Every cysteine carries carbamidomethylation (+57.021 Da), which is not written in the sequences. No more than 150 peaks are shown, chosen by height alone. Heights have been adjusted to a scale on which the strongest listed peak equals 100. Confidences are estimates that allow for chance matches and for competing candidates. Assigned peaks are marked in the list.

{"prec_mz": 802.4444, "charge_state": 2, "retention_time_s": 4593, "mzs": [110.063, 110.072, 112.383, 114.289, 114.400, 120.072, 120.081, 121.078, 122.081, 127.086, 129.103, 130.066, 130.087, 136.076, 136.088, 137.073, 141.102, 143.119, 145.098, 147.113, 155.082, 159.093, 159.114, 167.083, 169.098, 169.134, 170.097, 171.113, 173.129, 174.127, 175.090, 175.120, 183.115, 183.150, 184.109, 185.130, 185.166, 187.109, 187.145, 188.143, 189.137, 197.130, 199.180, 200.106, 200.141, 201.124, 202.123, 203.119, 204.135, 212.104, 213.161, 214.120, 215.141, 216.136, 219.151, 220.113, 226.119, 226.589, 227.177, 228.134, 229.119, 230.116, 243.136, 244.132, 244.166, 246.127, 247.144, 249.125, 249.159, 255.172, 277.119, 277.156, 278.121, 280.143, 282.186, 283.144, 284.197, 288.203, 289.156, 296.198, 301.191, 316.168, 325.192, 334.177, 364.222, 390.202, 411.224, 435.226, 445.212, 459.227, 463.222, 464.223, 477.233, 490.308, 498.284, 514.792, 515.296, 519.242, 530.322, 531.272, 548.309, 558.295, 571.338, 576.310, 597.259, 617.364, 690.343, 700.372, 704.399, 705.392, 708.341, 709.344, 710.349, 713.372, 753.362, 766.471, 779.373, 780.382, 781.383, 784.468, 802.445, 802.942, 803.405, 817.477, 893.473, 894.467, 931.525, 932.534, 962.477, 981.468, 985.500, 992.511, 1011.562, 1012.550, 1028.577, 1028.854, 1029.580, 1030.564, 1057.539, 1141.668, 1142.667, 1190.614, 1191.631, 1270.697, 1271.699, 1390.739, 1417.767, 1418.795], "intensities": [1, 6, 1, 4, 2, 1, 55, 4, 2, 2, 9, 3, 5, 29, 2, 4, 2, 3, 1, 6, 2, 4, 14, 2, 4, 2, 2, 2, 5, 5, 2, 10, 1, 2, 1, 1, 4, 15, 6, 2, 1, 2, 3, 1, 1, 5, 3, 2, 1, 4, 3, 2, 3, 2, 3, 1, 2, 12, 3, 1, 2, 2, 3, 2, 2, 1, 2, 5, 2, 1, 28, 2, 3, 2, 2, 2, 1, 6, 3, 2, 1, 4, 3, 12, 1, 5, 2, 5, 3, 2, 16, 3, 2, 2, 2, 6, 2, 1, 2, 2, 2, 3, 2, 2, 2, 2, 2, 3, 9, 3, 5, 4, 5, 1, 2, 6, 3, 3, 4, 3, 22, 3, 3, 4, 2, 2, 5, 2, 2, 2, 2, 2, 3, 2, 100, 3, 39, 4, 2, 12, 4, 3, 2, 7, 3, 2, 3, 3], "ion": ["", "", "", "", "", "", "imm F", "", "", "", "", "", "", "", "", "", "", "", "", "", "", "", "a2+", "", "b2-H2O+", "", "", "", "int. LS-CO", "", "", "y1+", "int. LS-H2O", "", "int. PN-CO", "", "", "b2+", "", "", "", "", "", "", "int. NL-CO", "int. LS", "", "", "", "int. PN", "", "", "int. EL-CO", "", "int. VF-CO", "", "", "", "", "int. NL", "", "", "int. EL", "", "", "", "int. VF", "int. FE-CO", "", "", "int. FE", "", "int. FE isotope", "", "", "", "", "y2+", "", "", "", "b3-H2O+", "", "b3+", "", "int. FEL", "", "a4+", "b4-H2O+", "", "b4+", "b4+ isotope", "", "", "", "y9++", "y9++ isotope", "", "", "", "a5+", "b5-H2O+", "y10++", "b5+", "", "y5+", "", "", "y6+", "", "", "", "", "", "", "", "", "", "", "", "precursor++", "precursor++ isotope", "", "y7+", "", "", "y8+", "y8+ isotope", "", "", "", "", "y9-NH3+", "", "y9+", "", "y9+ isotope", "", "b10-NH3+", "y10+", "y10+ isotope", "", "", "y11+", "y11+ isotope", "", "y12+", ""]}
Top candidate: SVFELPNLSSLEIR, probability 0.99
Formula: C72H118N18O23; Calculated monoisotopic mass: 1602.8617 Da; Precursor error: +7.8 ppm; Matched intensity: 61%; Bonds covered: 10 of 13; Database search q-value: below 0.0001; Neutral mass: 1602.874 Da; Residues the ladder does not order: S1-V2, S10-E12

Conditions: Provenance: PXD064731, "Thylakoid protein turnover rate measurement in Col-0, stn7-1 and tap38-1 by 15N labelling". This sample is of Arabidopsis thaliana origin. Sample conditions: strain: Col-0; genotype: wild type; treatment: 15N metabolic labelling. Protein digestion was performed with trypsin. The instrument in this experiment was Orbitrap Exploris 240; ions were fragmented by HCD.